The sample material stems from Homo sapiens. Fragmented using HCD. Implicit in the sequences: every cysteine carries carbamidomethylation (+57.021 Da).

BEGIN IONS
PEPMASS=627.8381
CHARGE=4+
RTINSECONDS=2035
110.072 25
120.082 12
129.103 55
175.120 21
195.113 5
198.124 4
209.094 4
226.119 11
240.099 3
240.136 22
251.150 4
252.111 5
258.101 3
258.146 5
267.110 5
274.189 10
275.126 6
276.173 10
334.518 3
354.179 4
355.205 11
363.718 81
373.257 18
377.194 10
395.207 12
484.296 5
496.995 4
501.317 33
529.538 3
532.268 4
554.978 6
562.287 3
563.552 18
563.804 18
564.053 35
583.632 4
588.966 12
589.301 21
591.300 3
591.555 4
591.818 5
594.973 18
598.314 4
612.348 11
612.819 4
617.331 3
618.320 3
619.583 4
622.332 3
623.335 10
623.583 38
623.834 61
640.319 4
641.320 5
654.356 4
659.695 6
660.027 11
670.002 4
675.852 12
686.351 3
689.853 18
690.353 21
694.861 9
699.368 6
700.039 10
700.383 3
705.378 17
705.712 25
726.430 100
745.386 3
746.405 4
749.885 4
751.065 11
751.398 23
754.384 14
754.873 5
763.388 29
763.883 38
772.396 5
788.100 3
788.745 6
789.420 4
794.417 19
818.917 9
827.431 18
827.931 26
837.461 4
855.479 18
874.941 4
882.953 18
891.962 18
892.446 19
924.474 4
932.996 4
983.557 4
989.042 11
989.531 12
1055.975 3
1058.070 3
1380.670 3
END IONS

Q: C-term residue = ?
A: Arginine, written R.

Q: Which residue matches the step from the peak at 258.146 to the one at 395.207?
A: It works out to 137.061, which fits histidine (H) (residue mass 137.059).

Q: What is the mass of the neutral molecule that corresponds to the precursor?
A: Evaluating 4 × (m/z − 1.00728) gives 2507.323 Da.

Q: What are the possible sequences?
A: KEHHLSDREFVFKEPQQVVR
Probability correct: 0.99

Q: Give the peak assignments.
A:
ion	m/z
y(1)	175.120
y(2)	274.189
y(3)	373.257
y(4)	501.317
y(6)	726.430
y(6)^2+	363.718
y(7)	855.479
y(8)	983.557
y(16)^2+	989.042
y(16)^3+	659.695
y(17)^3+	705.378
y(18)^3+	751.065
y(18)^4+	563.552
b(2)	258.146
b(3)	395.207
b(4)	532.268
b(10)^2+	640.319
b(11)^2+	689.853
b(12)^2+	763.388
b(13)^2+	827.431
b(14)^2+	891.962
b(14)^3+	594.973
b(16)^3+	670.002
y(4)-NH3	484.296
y(5)-NH3	612.348
y(6)-NH3^2+	355.205
y(7)-H2O	837.461
b(2)-H2O	240.136
b(3)-H2O	377.194
b(12)-H2O^2+	754.384
b(12)-NH3^2+	754.873
b(13)-NH3^2+	818.917
b(14)-H2O^2+	882.953
parent-H2O^4+	623.335
parent-NH3^4+	623.583
PQ-CO internal	198.124
PQ internal	226.119
HL internal	251.150
EH internal	267.110
HH internal	275.126
FK internal	276.173
PQQ internal	354.179
imm(H)	110.072
imm(F)	120.082
y(18)^4+ 13C	563.804
y(18)^4+ 13C2	564.053
parent-NH3^4+ 13C	623.834
y(16)^3+ 13C	660.027
b(11)^2+ 13C	690.353
y(17)^3+ 13C	705.712
y(18)^3+ 13C	751.398
b(12)^2+ 13C	763.883
b(13)^2+ 13C	827.931